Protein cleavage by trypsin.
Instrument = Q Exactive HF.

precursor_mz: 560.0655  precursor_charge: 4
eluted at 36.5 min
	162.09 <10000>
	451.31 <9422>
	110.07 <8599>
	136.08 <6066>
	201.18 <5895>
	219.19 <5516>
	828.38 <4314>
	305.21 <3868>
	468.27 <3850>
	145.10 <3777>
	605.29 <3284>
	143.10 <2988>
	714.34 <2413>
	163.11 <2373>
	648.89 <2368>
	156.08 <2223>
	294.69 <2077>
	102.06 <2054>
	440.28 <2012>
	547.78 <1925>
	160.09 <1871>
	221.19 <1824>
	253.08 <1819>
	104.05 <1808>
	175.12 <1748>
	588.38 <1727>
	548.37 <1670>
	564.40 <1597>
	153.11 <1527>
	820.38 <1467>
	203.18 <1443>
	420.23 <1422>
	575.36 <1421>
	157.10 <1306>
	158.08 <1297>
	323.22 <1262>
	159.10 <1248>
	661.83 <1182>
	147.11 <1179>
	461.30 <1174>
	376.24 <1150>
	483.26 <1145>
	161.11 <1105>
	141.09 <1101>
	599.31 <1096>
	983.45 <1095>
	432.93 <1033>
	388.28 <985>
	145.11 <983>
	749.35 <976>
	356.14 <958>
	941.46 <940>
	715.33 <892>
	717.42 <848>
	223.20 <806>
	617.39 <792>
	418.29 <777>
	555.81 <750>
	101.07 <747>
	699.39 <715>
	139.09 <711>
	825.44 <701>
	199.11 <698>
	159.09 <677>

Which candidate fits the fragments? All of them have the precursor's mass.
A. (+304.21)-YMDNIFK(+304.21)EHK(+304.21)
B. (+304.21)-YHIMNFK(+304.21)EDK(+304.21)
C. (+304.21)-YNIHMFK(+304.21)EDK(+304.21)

A, (+304.21)-YMDNIFK(+304.21)EHK(+304.21). Matched b and y ions per candidate: 13 for A, 2 for B and 2 for C.

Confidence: 99%
Fragment annotation: 451.31 y1 | 110.07 H immonium | 136.08 Y immonium | 828.38 b4 | 305.21 whole tag | 468.27 b1 | 714.34 b3 | 648.89 y5++ | 294.69 y2++ | 102.06 E immonium | 440.28 a1 | 104.05 M immonium | 588.38 y2 | 575.36 y4++ | 599.31 b2 | 432.93 y5+++ | 941.46 b5 | 717.42 y3 | 555.81 precursor-NH3++++ | 699.39 y3-H2O | 825.44 b8++